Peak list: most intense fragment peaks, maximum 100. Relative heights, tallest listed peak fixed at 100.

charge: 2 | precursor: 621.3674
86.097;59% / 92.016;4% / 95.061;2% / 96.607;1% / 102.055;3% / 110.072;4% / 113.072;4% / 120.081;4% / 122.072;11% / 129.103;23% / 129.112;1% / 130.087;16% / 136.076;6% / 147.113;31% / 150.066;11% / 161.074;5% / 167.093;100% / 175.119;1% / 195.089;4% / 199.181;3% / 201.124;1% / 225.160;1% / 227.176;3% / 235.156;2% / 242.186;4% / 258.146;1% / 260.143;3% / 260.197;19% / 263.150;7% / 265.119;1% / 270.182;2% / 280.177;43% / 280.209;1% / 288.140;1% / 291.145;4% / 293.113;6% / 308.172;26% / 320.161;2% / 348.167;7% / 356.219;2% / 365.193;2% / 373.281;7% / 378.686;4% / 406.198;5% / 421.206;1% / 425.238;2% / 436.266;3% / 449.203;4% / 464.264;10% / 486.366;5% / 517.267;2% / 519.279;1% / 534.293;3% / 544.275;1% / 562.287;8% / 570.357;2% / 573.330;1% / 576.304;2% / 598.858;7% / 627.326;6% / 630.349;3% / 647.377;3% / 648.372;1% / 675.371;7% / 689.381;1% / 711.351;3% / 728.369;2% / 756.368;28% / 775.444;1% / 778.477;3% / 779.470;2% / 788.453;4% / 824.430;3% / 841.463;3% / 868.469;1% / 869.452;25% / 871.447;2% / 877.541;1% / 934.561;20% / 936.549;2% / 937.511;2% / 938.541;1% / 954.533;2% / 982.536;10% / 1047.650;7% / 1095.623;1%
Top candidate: H[Carbamidomethyl]LGVYELLLK 45%; else [Carbamidomethyl]-HLGVYELLLK 40%
The site of the modification is ambiguous.
Neutral mass: 1240.720 Da
What each peak is for the leading candidate:
immonium L/I	86.097
immonium E	102.055
immonium H	110.072
y1-H2O	129.103
y1-NH3	130.087
immonium Y	136.076
y1	147.113
a1	167.093
internal LL-CO	199.181
internal LL	227.176
y2-H2O	242.186
y2	260.197
internal YE-CO	265.119
internal LGV	270.182
a2	280.177
internal YE	293.113
b2	308.172
internal GVY	320.161
internal ELL	356.219
b3	365.193
y3	373.281
b6^2+	378.686
internal YEL	406.198
a4	436.266
internal GVYE	449.203
b4	464.264
y4	486.366
internal YELL	519.279
b5	627.326
a6	728.369
b6	756.368
y6	778.477
a7	841.463
b7	869.452
y7	877.541
y8	934.561
b8	982.536
y9	1047.650
b9	1095.623

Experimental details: Organism: Sus scrofa domesticus. Sample conditions: material: decellularized heart extracellular matrix hydrogel. The protease used was trypsin. Note that the data were acquired on Q Exactive HF with HCD fragmentation.